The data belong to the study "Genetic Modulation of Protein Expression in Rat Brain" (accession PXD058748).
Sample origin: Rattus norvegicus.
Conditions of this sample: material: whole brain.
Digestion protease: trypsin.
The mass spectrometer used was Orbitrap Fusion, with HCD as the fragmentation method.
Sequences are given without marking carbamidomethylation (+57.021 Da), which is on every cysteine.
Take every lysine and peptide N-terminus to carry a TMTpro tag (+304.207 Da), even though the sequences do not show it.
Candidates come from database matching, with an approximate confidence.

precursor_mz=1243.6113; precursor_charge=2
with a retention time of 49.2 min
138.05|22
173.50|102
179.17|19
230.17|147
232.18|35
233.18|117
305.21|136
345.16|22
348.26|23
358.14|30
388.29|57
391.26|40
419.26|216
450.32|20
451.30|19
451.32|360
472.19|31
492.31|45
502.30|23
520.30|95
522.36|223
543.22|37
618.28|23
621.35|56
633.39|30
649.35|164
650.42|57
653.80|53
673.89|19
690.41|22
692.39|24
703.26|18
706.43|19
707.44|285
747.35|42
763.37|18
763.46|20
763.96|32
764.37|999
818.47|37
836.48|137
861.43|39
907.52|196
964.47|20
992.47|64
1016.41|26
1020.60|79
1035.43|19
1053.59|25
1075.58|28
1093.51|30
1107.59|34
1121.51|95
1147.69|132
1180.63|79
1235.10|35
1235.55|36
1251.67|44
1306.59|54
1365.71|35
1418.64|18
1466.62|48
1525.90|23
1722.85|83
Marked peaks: 305.21 is intact tag, 345.16 is internal ACL, 358.14 is internal PME, 391.26 is a1, 419.26 is b1, 451.32 is y1, 472.19 is internal PMEN, 492.31 is a2, 502.30 is b2-H2O, 520.30 is b2, 522.36 is y2, 543.22 is internal PMENA, 621.35 is a3, 633.39 is y3-NH3, 649.35 is b3, 650.42 is y3, 690.41 is y4-NH3, 703.26 is internal PMENAC, 707.44 is y4, 747.35 is b4-NH3, 764.37 is b4, 818.47 is y5-H2O, 836.48 is y5, 861.43 is b5, 907.52 is y6, 964.47 is a6, 992.47 is b6, 1020.60 is y7, 1093.51 is a7, 1121.51 is b7, 1180.63 is y8, 1235.10 is precursor-NH3++, 1235.55 is b8, 1251.67 is y9, 1306.59 is b9, 1365.71 is y10, 1466.62 is b10, 1722.85 is y13
Candidate peptides:
* NTEDPMENACLAEGQAK	very strong
Elemental formula: C90[13C]14H170N24[15N]4O37S2 | Monoisotopic mass: 2485.2074 Da | Mass error: +0.3 ppm | Share of listed intensity explained: 79% | Bond coverage: 16 of 16 | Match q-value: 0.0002 | Protein: Tectonin beta-propeller repeat-containing protein 1 (Tecpr1, Q3ZBA0) | Location: 454-470 | Observed mass: 2485.208 Da